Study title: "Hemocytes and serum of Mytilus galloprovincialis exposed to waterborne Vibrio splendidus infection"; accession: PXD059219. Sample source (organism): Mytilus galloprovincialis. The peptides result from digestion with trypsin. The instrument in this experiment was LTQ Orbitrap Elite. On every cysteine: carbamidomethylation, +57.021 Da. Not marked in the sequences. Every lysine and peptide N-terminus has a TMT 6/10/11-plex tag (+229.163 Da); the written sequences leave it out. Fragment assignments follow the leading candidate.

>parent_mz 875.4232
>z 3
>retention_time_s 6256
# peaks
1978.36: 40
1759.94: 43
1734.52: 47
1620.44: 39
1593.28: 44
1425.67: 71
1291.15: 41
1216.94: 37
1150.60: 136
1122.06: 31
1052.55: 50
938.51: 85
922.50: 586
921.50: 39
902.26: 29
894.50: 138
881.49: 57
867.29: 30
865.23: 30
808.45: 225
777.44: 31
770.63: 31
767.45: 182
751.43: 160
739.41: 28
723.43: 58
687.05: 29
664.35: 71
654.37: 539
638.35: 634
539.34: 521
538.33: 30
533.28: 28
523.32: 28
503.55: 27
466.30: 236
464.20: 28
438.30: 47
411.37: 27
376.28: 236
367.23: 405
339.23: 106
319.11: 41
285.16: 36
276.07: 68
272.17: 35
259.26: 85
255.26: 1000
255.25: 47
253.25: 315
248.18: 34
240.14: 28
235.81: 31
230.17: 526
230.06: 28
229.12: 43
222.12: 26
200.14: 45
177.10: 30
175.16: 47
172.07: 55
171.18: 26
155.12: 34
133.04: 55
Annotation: 376.28 [y1 +K] | 539.34 [y2 +Y] | 654.37 [y3 +D] | 767.45 [y4 +I] | 881.49 [y5 +N] | 938.51 [y6 +G] | 1052.55 [y7 +N] | 367.23 [b1 +H] | 466.30 [b2 +V] | 523.32 [b3 +G] | 638.35 [b4 +D] | 751.43 [b5 +L] | 808.45 [b6 +G] | 922.50 [b7 +N] | 1150.60 [b9 +ID] | 1425.67 [b11 +CD] | 921.50 [y6-NH3] | 339.23 [a1] | 438.30 [a2] | 723.43 [a5] | 894.50 [a7] | 172.07 [internal-GN] | 229.12 [internal-DL] | 276.07 [internal-DC] | 285.16 [internal-LGN] | 319.11 [internal-M(ox)NG] | 133.04 [Imm-C(cam)] | 230.17 [tag ion]
What it could be:
1. HVGDLGNIDCDM(ox)NGNIDYK - 0.99
Formula: C104[13C]8H176N28[15N]2O38S2; Error: +2.5 ppm; Share of listed intensity explained: 68%; Bond coverage: 16 of 18; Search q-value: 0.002; Residues whose order the peaks leave open: I8-D9, C10-D11